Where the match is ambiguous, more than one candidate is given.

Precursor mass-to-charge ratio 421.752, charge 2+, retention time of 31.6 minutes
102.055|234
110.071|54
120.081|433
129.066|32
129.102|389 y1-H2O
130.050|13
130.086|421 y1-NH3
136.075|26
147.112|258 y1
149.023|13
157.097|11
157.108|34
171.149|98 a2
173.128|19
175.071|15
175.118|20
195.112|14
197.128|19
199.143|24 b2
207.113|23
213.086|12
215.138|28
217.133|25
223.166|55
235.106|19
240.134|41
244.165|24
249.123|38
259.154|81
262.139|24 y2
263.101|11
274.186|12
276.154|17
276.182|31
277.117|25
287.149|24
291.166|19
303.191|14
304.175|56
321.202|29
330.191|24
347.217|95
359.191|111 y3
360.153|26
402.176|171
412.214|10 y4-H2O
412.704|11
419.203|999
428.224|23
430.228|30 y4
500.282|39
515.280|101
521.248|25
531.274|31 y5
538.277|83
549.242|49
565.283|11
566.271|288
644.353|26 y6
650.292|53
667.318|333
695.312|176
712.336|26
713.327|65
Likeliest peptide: VVITAPDK
Certainty: very strong, 99%
Competing matches: none found
Modified residues: none | Calculated monoisotopic mass: 841.4909 Da | Cleavages seen: 6 of 7 | Observed mass: 841.489 Da

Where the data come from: Enzyme: trypsin. The mass spectrometer used for acquisition was Q Exactive.